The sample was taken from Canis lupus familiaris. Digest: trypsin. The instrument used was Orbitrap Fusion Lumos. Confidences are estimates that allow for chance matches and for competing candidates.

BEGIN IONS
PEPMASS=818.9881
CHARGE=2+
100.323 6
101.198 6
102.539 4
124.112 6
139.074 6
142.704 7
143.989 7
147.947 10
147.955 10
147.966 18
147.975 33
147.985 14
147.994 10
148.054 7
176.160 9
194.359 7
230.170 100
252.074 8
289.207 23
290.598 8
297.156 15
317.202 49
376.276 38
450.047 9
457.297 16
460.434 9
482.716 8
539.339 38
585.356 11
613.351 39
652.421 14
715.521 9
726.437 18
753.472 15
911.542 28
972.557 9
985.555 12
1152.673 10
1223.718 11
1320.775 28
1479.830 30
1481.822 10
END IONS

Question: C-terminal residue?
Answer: Lysine, i.e. K.

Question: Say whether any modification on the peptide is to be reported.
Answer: Yes, the peptide has a TMT 6/10/11-plex tag on the N-terminus and a TMT 6/10/11-plex tag on K11.

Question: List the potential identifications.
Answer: [TMT6plex]-SPAQLGTTIYK[TMT6plex]
ID confidence: confident

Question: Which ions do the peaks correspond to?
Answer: 230.17 (intact tag), 289.21 (a1), 297.16 (internal PAQ), 317.20 (b1), 376.28 (y1), 457.30 (a3), 539.34 (y2), 585.36 (a4), 613.35 (b4), 652.42 (y3), 726.44 (b5), 753.47 (y4), 911.54 (y6), 985.56 (b8), 1152.67 (y8), 1223.72 (y9), 1320.78 (y10)